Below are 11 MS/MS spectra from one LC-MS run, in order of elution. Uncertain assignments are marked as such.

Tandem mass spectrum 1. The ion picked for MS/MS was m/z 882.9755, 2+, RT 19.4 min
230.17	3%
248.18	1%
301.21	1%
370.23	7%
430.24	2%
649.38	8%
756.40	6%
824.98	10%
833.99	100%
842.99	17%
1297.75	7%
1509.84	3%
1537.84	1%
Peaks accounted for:
* 430.24 = y4
* 756.40 = y8
* 1297.75 = y11 +PSK[TMT6plex]
* 649.38 = y11++
* 301.21 = b1 +[TMT6plex]-A
* 370.23 = b2-H3PO4
* 833.99 = prec-H3PO4++
* 230.17 = cleaved tag
Possible identities:
  [TMT6plex]-AS[Phospho]PSK[TMT6plex]PASAPASR - 90%
Modifications: a TMT 6/10/11-plex tag on the N-terminus, phosphorylation on S2 and a TMT 6/10/11-plex tag on K5; Explained intensity: 81%; From protein: Microtubule-associated protein 4 (MAP4, P27816); Position in protein: 786-798

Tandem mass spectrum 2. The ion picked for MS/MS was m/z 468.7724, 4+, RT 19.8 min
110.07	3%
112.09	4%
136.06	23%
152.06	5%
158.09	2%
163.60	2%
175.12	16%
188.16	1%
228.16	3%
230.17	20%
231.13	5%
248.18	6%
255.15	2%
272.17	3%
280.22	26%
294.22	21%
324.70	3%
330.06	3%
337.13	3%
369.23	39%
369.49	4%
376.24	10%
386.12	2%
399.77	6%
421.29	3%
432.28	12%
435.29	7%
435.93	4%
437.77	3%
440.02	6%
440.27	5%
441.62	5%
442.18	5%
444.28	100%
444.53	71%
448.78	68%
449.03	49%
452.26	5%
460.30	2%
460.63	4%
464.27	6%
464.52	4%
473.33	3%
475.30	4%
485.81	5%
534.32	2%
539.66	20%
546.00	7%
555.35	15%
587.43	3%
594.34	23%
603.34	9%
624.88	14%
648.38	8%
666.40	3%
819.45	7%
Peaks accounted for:
* 175.12 = y1 +R
* 272.17 = y2 +P
* 369.23 = y3 +P
* 587.43 = b1 +[TMT6plex]-K[TMT6plex]
* 294.22 = b1++
* 399.77 = b3++ +PN
* 435.29 = b4++ +A
* 485.81 = b5++ +T
* 376.24 = b6+++ +R
* 441.62 = b8+++ +PV
* 158.09 = y1-NH3
* 255.15 = y2-NH3
* 452.26 = y4-H3PO4
* 648.38 = y6-H3PO4
* 324.70 = y6-H3PO4++
* 594.34 = y11-H3PO4++
* 555.35 = b6-NH3++
* 444.28 = prec-H3PO4++++
* 464.27 = prec-H2O++++
* 464.52 = prec-NH3++++
* 112.09 = imm R-NH3
* 230.17 = cleaved tag
* 444.53 = prec-H3PO4++++ M+1
Possible identities:
  [TMT6plex]-K[TMT6plex]PNATRPVT[Phospho]PPR - 98%
Modifications: a TMT 6/10/11-plex tag on the N-terminus, a TMT 6/10/11-plex tag on K1 and phosphorylation on T9; Explained intensity: 55%; From protein: Serine/threonine-protein phosphatase PP1-gamma catalytic subunit (PPP1CC, P36873); Position in protein: 303-314

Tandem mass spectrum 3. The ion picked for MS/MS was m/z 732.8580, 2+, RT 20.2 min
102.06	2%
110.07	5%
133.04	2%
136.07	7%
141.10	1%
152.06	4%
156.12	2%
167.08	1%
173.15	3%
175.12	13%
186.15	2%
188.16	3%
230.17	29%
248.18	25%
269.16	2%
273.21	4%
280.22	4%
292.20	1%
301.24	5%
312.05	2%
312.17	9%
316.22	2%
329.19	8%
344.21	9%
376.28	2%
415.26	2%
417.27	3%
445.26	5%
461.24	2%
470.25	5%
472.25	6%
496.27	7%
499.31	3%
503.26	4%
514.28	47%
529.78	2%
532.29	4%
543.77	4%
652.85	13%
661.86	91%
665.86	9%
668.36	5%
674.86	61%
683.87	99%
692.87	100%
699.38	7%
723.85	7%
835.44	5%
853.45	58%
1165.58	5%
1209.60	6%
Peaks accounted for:
* 175.12 = y1 +R
* 329.19 = y3 +PG
* 503.26 = y5 +SS
* 699.38 = y7 +PV
* 853.45 = y9 +PG
* 344.21 = b1 +[TMT6plex]-N
* 445.26 = b2 +T
* 312.17 = y3-NH3
* 835.44 = y9-H2O
* 514.28 = b3-H3PO4
* 668.36 = b5-H3PO4
* 316.22 = a1
* 417.27 = a2
* 683.87 = prec-H3PO4++
* 723.85 = prec-H2O++
* 230.17 = cleaved tag
Possible identities:
  [TMT6plex]-NTS[Phospho]PGPVSSPGR - 99%
Modifications: a TMT 6/10/11-plex tag on the N-terminus and phosphorylation on S3; Explained intensity: 44%; From protein: Proline-rich protein 36 (PRR36, Q9H6K5); Position in protein: 108-119

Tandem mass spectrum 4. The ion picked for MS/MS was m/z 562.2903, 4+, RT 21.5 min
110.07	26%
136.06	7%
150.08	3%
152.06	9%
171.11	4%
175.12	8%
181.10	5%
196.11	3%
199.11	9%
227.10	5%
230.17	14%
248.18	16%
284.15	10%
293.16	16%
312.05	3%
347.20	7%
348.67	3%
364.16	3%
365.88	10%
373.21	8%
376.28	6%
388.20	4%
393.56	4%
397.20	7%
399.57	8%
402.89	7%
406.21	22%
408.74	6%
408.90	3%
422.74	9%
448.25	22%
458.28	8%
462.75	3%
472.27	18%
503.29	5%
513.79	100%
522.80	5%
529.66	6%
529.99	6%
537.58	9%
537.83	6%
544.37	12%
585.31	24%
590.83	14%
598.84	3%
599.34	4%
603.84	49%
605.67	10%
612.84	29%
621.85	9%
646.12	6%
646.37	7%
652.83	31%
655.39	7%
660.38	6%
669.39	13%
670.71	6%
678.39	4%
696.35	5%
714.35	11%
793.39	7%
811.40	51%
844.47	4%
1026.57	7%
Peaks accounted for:
* 175.12 = y1 +R
* 347.20 = y3 +AT
* 448.25 = y4 +T
* 585.31 = y5 +H
* 293.16 = y5++
* 714.35 = y6 +E
* 811.40 = y7 +P
* 406.21 = y7++
* 462.75 = y8++ +L
* 373.21 = b4++
* 844.47 = b5 +V
* 422.74 = b5++
* 472.27 = b6++ +V
* 284.15 = y5-H2O++
* 696.35 = y6-H2O
* 348.67 = y6-H2O++
* 793.39 = y7-H2O
* 397.20 = y7-H2O++
* 1026.57 = b7-H3PO4
* 513.79 = b7-H3PO4++
* 612.84 = b9-H3PO4++
* 652.83 = b9-H2O++
* 669.39 = b10-H3PO4++
* 171.11 = internal PT-CO
* 181.10 = internal PT-H2O
* 199.11 = internal PT
* 227.10 = internal PE
* 364.16 = internal PEH
* 110.07 = imm H
* 230.17 = cleaved tag
Possible identities:
  [TMT6plex]-TREEVVT[Phospho]PTLPEHTATR - 95%
Modifications: a TMT 6/10/11-plex tag on the N-terminus and phosphorylation on T7; Explained intensity: 64%; From protein: Isoform 3 of NTF2-related export protein 2 (NXT2, Q9NPJ8-3); Position in protein: 37-53

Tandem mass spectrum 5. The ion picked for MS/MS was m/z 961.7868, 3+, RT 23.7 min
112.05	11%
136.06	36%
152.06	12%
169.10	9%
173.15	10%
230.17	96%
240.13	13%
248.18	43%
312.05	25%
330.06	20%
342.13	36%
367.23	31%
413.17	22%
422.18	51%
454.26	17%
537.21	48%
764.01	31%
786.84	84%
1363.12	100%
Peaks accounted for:
* 422.18 = y3 +C[Carbamidomethyl]SR
* 537.21 = y4 +D
* 786.84 = y11++
* 367.23 = b1 +[TMT6plex]-H
* 454.26 = b2 +S
* 230.17 = cleaved tag
Possible identities:
  [TMT6plex]-HSLALGSATEDK[TMT6plex]DSMETDDC[Carbamidomethyl]SR - 60%

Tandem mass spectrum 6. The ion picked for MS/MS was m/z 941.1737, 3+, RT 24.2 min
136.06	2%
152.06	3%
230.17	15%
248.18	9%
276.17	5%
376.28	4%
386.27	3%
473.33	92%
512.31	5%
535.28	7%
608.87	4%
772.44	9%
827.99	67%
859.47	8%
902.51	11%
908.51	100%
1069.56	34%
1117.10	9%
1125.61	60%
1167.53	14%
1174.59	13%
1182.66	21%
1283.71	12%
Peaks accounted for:
* 376.28 = y1 +K[TMT6plex]
* 473.33 = y2 +P
* 772.44 = y5 +PSD
* 859.47 = y6 +S
* 608.87 = y7++ +K[TMT6plex]
* 827.99 = y11++
* 386.27 = b1 +[TMT6plex]-R
* 1167.53 = b9
* 512.31 = b3-H3PO4
* 1069.56 = b9-H3PO4
* 535.28 = b9-H3PO4++
* 908.51 = prec-H3PO4+++
* 230.17 = cleaved tag
Possible identities:
  [TMT6plex]-RGS[Phospho]LSNAGDPEIVK[TMT6plex]SPSDPK[TMT6plex] - 60%
  [TMT6plex]-RGSLS[Phospho]NAGDPEIVK[TMT6plex]SPSDPK[TMT6plex] - 25%
From protein: Nardilysin (NRDC, O43847); Position in protein: 92-111

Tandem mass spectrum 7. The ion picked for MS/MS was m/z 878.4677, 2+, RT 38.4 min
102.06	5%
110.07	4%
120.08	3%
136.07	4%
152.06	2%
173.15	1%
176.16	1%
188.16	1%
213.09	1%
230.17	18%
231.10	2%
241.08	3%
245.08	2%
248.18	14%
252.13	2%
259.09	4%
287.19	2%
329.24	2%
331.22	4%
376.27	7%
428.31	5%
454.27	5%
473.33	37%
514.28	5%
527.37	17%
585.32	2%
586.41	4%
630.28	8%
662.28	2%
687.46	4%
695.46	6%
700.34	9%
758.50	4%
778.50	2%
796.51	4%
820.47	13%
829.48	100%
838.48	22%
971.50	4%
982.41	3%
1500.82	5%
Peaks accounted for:
* 376.27 = y1 +K[TMT6plex]
* 473.33 = y2 +P
* 586.41 = y3 +L
* 687.46 = y4 +T
* 758.50 = y5 +A
* 287.19 = b1 +[TMT6plex]-G
* 514.28 = b4-H3PO4
* 585.32 = b5-H3PO4
* 700.34 = b6-H3PO4
* 971.50 = b9-H3PO4
* 829.48 = prec-H3PO4++
* 230.17 = cleaved tag
Possible identities:
  [TMT6plex]-GTGS[Phospho]ADSIATLPK[TMT6plex] - 80%
  [TMT6plex]-GT[Phospho]GSADSIATLPK[TMT6plex] - 15%
From protein: DNA excision repair protein ERCC-6-like (ERCC6L, Q2NKX8); Position in protein: 804-816

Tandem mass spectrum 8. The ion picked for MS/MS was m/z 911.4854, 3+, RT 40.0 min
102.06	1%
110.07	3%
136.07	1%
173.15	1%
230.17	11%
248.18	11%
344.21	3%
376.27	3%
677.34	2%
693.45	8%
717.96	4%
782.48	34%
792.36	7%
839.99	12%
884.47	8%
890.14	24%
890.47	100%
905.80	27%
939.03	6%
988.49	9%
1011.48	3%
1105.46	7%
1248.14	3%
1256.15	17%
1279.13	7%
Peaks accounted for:
* 376.27 = y1 +K[TMT6plex]
* 693.45 = y4 +LFG
* 717.96 = y8++
* 782.48 = y9++ +E
* 839.99 = y10++ +D
* 344.21 = b1 +[TMT6plex]-N
* 677.34 = b4 +FGE
* 792.36 = b5 +D
* 1105.46 = b8-CH4SO
* 1011.48 = b13-H2O++
* 890.14 = prec-CH4SO+++
* 905.80 = prec-NH3+++
* 102.06 = imm E
* 230.17 = cleaved tag
Possible identities:
  [TMT6plex]-NFGEDM[Oxidation]DDERLK[TMT6plex]DLFGK[TMT6plex] - 90%
Modifications: a TMT 6/10/11-plex tag on the N-terminus, oxidation on M6, a TMT 6/10/11-plex tag on K12 and a TMT 6/10/11-plex tag on K17; Explained intensity: 47%

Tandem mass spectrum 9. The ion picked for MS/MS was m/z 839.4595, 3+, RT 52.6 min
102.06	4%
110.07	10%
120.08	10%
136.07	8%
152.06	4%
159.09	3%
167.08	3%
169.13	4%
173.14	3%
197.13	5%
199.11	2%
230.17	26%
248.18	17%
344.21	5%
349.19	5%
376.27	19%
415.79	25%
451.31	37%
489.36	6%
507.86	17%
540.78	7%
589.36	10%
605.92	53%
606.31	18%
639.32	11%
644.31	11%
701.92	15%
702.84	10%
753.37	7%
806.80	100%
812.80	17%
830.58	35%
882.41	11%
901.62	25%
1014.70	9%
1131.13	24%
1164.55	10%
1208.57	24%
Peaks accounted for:
* 376.27 = y1 +K[TMT6plex]
* 830.58 = y3 +PK[TMT6plex]
* 415.79 = y3++
* 901.62 = y4 +A
* 451.31 = y4++
* 1014.70 = y5 +I
* 507.86 = y5++
* 605.92 = y7++ +PV
* 344.21 = b1 +[TMT6plex]-N
* 606.31 = b3 +FD
* 753.37 = b4 +F
* 882.41 = b5 +E
* 1208.57 = b9-H3PO4
* 806.80 = prec-H3PO4+++
* 169.13 = internal PV-CO
* 197.13 = internal PV
* 102.06 = imm E
* 120.08 = imm F
* 230.17 = cleaved tag
Possible identities:
  [TMT6plex]-NFDFEGSLS[Phospho]PVIAPK[TMT6plex]K[TMT6plex] - 60%
  [TMT6plex]-NFDFEGS[Phospho]LSPVIAPK[TMT6plex]K[TMT6plex] - 35%
From protein: Anaphase-promoting complex subunit 1 (ANAPC1, Q9H1A4); Position in protein: 680-695

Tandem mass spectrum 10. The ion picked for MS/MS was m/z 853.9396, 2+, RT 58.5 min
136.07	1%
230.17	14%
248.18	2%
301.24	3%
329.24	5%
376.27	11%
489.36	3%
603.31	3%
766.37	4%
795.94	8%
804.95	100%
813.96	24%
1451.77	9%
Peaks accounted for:
* 376.27 = y1 +K[TMT6plex]
* 489.36 = y2 +I
* 329.24 = b1 +[TMT6plex]-V
* 603.31 = b3 +C[Carbamidomethyl]N
* 766.37 = b4 +Y
* 301.24 = a1
* 804.95 = prec-H3PO4++
* 230.17 = cleaved tag
Possible identities:
  [TMT6plex]-VC[Carbamidomethyl]NYVS[Phospho]WIK[TMT6plex] - 98%
Modifications: a TMT 6/10/11-plex tag on the N-terminus, carbamidomethylation on C2, phosphorylation on S6 and a TMT 6/10/11-plex tag on K9; Explained intensity: 76%; From protein: Serine protease 1 (PRSS1, P00760); Position in protein: 232-240

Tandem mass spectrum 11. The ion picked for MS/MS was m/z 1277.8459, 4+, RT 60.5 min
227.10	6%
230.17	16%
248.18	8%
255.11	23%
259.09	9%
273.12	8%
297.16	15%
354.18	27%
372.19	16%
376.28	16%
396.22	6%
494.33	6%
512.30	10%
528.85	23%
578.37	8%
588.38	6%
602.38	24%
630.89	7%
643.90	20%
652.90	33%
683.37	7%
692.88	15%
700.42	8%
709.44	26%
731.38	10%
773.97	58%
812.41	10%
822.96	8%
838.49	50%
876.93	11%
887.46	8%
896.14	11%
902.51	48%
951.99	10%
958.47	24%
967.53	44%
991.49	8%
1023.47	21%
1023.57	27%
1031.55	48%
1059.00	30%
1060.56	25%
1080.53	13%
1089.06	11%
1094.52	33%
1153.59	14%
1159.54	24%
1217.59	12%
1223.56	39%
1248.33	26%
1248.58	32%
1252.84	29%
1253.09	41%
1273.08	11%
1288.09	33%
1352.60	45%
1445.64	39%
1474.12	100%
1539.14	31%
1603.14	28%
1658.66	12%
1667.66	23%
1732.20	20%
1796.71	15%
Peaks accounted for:
* 376.28 = y1 +K[TMT6plex]
* 578.37 = y3 +TT
* 683.37 = y9++
* 812.41 = y11++ +EE
* 876.93 = y12++ +E
* 958.47 = y13++ +Y
* 1159.54 = y17++
* 1539.14 = y24++
* 494.33 = b5++
* 822.96 = b10++
* 887.46 = b11++ +E
* 951.99 = b12++ +E
* 528.85 = b6-H3PO4++
* 602.38 = b7-H3PO4++
* 652.90 = b8-H3PO4++
* 692.88 = b8-H2O++
* 709.44 = b9-H3PO4++
* 773.97 = b10-H3PO4++
* 838.49 = b11-H3PO4++
* 967.53 = b13-H3PO4++
* 1060.56 = b15-H3PO4++
* 1089.06 = b16-H3PO4++
* 1153.59 = b17-H3PO4++
* 230.17 = cleaved tag
Possible identities:
  [TMT6plex]-K[TMT6plex]ISSLS[Phospho]FTLEEEEEGGEEEEEAAMYEEEMEREEITTK[TMT6plex] - 80%
  [TMT6plex]-K[TMT6plex]ISS[Phospho]LSFTLEEEEEGGEEEEEAAMYEEEMEREEITTK[TMT6plex] - 10%
  [TMT6plex]-K[TMT6plex]IS[Phospho]SLSFTLEEEEEGGEEEEEAAMYEEEMEREEITTK[TMT6plex] - 10%
From protein: Protein FAM50A (FAM50A, Q14320); Position in protein: 116-152

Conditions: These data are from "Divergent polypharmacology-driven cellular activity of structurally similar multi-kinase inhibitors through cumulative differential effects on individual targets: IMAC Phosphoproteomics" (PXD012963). This sample is of Homo sapiens origin. Digest: trypsin. Acquired on Q Exactive.